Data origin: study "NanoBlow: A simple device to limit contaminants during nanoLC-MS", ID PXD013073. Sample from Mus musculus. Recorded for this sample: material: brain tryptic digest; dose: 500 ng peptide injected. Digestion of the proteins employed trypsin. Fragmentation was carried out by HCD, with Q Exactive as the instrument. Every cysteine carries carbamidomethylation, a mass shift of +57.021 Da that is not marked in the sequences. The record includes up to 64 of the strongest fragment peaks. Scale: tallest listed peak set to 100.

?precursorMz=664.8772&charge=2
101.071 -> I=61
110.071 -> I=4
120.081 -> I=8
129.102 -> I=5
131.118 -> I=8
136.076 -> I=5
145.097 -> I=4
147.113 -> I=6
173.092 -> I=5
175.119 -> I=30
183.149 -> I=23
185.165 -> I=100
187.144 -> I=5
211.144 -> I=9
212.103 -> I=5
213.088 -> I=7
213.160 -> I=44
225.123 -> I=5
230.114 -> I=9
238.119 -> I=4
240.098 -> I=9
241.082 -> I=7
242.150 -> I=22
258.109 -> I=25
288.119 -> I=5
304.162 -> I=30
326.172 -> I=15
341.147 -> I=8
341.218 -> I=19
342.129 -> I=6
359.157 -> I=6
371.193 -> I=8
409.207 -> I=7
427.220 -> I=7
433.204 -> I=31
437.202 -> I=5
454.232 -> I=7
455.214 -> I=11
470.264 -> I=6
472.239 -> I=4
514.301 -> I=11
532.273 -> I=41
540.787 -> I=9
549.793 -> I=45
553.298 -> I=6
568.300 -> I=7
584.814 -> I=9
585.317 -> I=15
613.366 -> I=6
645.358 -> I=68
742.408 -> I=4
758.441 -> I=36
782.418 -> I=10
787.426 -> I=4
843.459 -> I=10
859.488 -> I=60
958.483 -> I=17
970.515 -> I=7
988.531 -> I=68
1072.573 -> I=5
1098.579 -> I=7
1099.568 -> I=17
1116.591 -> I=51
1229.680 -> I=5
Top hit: VLQETILVEER
Chance of being right: 99%
Also possible: nothing close
PTMs: none | Elemental formula: C58H101N15O20 | Monoisotopic mass: 1327.7347 Da | Error: +3.8 ppm | Matched intensity: 74% | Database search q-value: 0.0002 | Source protein: Band 4.1-like protein 3 (Epb41l3, Q9WV92) | Species: Mus musculus | Stretches of unproven order: none
Matched peaks:
175.12,y_1
304.16,y_2
433.20,y_3
532.27,y_4
645.36,y_5
758.44,y_6
859.49,y_7
988.53,y_8
1116.59,y_9
1229.68,y_10
213.16,b_2
341.22,b_3
470.26,b_4
970.52,y_8-H2O
1098.58,y_9-H2O
1099.57,y_9-NH3
549.79,y_9-H2O^2
553.30,b_5-H2O
185.17,a_2
230.11,int QE-CO
240.10,int QE-H2O
242.15,int LQ
258.11,int QE
341.15,int QET-H2O
359.16,int QET
371.19,int LQE
472.24,int LQET
101.07,Imm-Q